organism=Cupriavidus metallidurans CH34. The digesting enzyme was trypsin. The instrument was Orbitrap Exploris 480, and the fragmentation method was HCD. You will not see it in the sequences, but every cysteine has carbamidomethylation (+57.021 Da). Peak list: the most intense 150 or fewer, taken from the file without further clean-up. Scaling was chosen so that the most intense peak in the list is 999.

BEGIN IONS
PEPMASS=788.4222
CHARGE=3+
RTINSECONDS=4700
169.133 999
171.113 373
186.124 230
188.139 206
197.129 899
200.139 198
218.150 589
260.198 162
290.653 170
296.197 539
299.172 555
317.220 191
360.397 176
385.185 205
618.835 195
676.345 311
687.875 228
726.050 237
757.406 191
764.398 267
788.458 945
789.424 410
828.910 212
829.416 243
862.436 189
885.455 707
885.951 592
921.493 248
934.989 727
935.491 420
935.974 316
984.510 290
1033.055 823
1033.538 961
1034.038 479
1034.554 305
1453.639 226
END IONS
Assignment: LGQPVVIENRPGAGGNIGMDAVAK
Conf.: 90%
Modifications: none
Chemical formula: C101H171N31O32S
Calculated monoisotopic mass: 2362.2427 Da
Error: +0.9 ppm
Intensity explained: 45%
Cleavages seen: 9 of 23
Organism: Cupriavidus metallidurans
Observed mass: 2362.245 Da
Fragment ions: 1033.06: y21^2, 934.99: y19^2, 885.46: y18^2, 885.95: y18^2 M+1, 218.15: y2, 299.17: b3, 296.20: internal PVV, 935.49: y19^2 M+1, 171.11: b2, 984.51: y20^2, 764.40: y16^2, 829.42: y17^2 M+1, 828.91: y17^2, 200.14: y2-H2O, 317.22: y3